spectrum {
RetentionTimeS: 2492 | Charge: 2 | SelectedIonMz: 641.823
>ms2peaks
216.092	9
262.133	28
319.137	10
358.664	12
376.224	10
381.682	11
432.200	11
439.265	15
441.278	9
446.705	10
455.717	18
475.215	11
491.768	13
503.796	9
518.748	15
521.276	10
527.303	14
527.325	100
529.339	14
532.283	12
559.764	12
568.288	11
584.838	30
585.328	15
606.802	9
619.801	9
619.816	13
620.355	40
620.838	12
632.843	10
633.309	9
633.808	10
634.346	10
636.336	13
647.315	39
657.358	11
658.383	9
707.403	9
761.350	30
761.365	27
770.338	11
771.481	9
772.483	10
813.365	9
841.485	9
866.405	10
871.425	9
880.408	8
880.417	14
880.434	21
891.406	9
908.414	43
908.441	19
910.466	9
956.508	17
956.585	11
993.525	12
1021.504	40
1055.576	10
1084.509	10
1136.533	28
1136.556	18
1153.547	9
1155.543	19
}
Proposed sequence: FRLDDNFIDK (99%)
Modifications: none; Theoretical neutral mass: 1281.6354 Da; Share of listed intensity explained: 27%; Bond coverage: 8 of 9; Protein's organism: Candidatus Lokiarchaeum
Fragment ions:
908.414 → b7
1021.504 → b8
647.315 → b5
1136.533 → b9
761.365 → b6
880.434 → a7
636.336 → y5
532.283 → b4
559.764 → b9-H2O^2+
568.288 → y9^2+
633.808 → prec-NH3^2+ 13C
866.405 → y7
891.406 → b7-NH3
633.309 → prec-NH3^2+

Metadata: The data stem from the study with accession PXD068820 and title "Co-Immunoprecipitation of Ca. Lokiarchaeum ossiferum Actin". The sample was taken from Candidatus Lokiarchaeum ossiferum. Experimental condition: material: formaldehyde-crosslinked cell lysate; treatment: anti-Lokiactin antibody pull-down; extract: immunoprecipitation, on-bead digest. Enzymatic digestion was performed using trypsin. Analysis was carried out on timsTOF HT.